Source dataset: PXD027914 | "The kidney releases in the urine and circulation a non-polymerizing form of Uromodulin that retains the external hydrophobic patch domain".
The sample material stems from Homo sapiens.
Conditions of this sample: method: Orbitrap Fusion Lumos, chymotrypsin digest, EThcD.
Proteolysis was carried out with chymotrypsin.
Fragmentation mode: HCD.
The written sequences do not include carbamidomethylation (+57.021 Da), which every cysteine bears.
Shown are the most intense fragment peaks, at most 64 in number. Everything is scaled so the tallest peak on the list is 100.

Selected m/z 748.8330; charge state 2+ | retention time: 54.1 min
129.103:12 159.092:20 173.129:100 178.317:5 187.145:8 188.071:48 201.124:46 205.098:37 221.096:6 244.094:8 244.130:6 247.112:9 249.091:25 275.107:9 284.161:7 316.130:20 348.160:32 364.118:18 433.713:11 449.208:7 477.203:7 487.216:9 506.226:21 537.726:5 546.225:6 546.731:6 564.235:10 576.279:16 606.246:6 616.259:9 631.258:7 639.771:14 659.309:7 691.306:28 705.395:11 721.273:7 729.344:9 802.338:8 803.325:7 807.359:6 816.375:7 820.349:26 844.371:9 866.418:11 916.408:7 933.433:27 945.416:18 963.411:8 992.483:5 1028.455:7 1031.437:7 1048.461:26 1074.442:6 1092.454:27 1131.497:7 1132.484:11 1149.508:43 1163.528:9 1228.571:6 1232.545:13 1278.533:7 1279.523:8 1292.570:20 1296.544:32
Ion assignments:
205.098 y1 +W
576.279 y4 +KNE
691.306 y5 +D
820.349 y6 +E
933.433 y7 +L
1048.461 y8 +D
1149.508 y9 +T
1296.544 y10 +M[+15.9949]
201.124 b2 +TV
348.160 b3 +M[+15.9949]
449.208 b4 +T
564.235 b5 +D
1163.528 b10
1292.570 b11 +E
316.130 y2-H2O
802.338 y6-H2O
803.325 y6-NH3
916.408 y7-NH3
1031.437 y8-NH3
1131.497 y9-H2O
1132.484 y9-NH3
1232.545 y10-CH4SO
1278.533 y10-H2O
1279.523 y10-NH3
639.771 y10-H2O 2+
284.161 b3-CH4SO
546.225 b5-H2O
659.309 b6-H2O
1228.571 b11-CH4SO
173.129 a2
221.096 int M[+15.9949]T-CO
244.094 int NE
244.130 int DK
247.112 int VM[+15.9949]
249.091 int M[+15.9949]T
364.118 int M[+15.9949]TD
477.203 int M[+15.9949]TDL
487.216 int EDKN
159.092 immonium W
Putative peptide: TVM[+15.9949]TDLEDKNEW, 99%
Modifications: oxidation on M3
Chemical formula: C63H97N15O25S
Precursor mass error: +0.9 ppm
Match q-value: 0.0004
From protein: Vesicular integral-membrane protein VIP36 (LMAN2, Q12907)
Protein's organism: Homo sapiens
Stretches of unproven order: T1-V2, K9-N10